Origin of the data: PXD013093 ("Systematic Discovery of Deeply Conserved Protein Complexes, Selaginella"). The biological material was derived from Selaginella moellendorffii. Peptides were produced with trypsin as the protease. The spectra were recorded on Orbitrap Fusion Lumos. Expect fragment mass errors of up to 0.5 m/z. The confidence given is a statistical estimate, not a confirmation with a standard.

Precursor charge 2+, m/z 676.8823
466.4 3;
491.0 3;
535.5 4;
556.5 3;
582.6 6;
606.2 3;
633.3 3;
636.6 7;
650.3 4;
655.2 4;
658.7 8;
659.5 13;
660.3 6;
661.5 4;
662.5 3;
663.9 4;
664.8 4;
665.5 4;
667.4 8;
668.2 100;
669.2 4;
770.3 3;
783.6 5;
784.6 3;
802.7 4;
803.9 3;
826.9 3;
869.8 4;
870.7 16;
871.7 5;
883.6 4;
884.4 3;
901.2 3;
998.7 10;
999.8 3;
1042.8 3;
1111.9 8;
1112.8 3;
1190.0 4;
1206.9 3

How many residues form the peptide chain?
11 residues.

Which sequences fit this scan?
1) QLLQSFTQLFK, probability 0.99

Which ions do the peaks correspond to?
ion	m/z
b4-NH3	466.4
y4	535.5
y9^2	556.5
y5	636.6
precursor-H2O^2	668.2
y6	783.6
y6 iso1	784.6
y7	870.7
y7 iso1	871.7
y8	998.7
y8 iso1	999.8
b9-NH3	1042.8
y9	1111.9
y9 iso1	1112.8

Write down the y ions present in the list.
y4, y5, y6, y7, y8 and y9.

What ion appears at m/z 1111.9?
The peak at m/z 1111.9 is assigned to y9, which represents the last 9 residues (LQSFTQLFK), charge 1+.

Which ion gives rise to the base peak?
At m/z 668.2 the ion is precursor-H2O^2, which denotes the whole peptide after loss of water.